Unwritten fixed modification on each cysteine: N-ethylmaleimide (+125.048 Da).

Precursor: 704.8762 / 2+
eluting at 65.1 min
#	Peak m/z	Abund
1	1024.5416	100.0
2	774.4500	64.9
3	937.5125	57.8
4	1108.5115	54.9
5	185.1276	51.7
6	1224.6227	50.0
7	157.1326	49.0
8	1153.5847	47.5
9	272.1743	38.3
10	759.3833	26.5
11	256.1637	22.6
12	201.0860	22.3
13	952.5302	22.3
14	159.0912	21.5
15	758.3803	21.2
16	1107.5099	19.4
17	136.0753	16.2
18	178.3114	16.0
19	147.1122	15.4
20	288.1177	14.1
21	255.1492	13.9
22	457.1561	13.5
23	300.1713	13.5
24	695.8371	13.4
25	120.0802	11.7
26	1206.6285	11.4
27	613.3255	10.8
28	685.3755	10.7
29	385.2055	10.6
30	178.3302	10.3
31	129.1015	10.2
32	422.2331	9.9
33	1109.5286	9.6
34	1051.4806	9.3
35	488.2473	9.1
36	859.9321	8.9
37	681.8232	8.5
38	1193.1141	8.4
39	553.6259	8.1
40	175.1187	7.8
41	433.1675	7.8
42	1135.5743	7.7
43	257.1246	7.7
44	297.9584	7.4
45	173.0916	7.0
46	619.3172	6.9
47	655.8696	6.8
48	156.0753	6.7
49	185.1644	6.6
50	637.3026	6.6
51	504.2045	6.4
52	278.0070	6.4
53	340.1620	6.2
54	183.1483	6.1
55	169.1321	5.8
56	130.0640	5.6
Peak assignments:
147.1122: y1+ +K
422.2331: y4+ +AGF
774.4500: y8+
937.5125: y9+ +Y
1024.5416: y10+ +S
1153.5847: y11+ +E
1224.6227: y12+ +A
185.1276: b2+ +AL
256.1637: b3+ +A
385.2055: b4+ +E
129.1015: y1-H2O+
1135.5743: y11-H2O+
157.1326: a2+
173.0916: AE-CO internal
201.0860: AE internal
288.1177: AES internal
120.0802: F immonium
136.0753: Y immonium
First choice: ALAESYAPLAAGFK
Probability correct: 99%
Also possible: -
Molecular formula: C66H101N15O19 | Theoretical neutral mass: 1407.7398 Da | Precursor error: -1.4 ppm | Explained intensity: 54% | Cleavages seen: 7 of 13 | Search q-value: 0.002 | Neutral mass: 1407.738 Da | Termini: one end was not made by the enzyme | Order taken from the database: A1-L2, A7-A10, A11-F13

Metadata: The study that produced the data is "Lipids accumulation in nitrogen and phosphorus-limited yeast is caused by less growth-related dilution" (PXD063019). Species listed for the study: Yarrowia lipolytica and Rhodotorula toruloides. Protease used: trypsin. Fragmentation was carried out by HCD.